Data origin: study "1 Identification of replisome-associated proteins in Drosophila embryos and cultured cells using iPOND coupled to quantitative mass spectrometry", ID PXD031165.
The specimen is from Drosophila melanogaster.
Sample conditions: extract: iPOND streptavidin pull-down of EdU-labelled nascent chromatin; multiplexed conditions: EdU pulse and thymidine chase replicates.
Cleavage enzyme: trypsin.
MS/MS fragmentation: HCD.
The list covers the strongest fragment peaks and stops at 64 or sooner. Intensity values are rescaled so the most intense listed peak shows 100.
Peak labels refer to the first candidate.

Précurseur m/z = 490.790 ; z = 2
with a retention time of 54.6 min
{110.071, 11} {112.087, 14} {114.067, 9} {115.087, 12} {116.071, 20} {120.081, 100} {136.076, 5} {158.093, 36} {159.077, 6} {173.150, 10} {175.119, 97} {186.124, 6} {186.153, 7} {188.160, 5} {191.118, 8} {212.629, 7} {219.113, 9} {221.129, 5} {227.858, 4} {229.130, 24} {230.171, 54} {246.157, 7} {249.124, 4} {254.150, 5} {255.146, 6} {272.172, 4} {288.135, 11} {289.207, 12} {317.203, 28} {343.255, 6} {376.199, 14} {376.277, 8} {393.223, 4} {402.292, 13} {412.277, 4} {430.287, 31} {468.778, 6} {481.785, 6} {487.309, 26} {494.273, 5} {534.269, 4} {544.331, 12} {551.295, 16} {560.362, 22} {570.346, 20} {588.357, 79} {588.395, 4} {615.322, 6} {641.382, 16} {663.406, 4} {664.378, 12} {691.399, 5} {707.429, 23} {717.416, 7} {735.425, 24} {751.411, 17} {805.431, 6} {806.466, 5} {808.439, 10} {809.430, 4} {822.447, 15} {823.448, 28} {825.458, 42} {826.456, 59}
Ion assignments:
mz,ion
175.119,y1+ +R
246.157,y2+ +A
393.223,y3+ +F
494.273,y4+ +T
551.295,y5+ +G
664.378,y6+ +I
317.203,b1+ +[TMT6plex]-S
430.287,b2+ +I
487.309,b3+ +G
588.357,b4+ +T
735.425,b5+ +F
806.466,b6+ +A
158.093,y1-NH3+
229.130,y2-NH3+
376.199,y3-NH3+
534.269,y5-NH3+
412.277,b2-H2O+
570.346,b4-H2O+
717.416,b5-H2O+
289.207,a1+
402.292,a2+
560.362,a4+
707.429,a5+
481.785,precursor-H2O++
159.077,internal-GT
191.118,internal-FA-CO
219.113,internal-FA
221.129,internal-TF-CO
249.124,internal-TF
112.087,imm(R-NH3)
120.081,imm(F)
230.171,tag ion
Top hit: [TMT6plex]-SIGTFAR
Confidence: almost certain, 99%
Alternatives: nothing close
Mods: a TMT 6/10/11-plex tag on the N-terminus
Chemical formula: C41[13C]4H74N11[15N]O12
Bond coverage: 6 of 6
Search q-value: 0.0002
Source protein: Metastasis-associated protein MTA3 (MTA1-like, A0A0B4KG70)
Position in protein: 284-290
Neutral mass: 979.565 Da
Residues the ladder does not order: none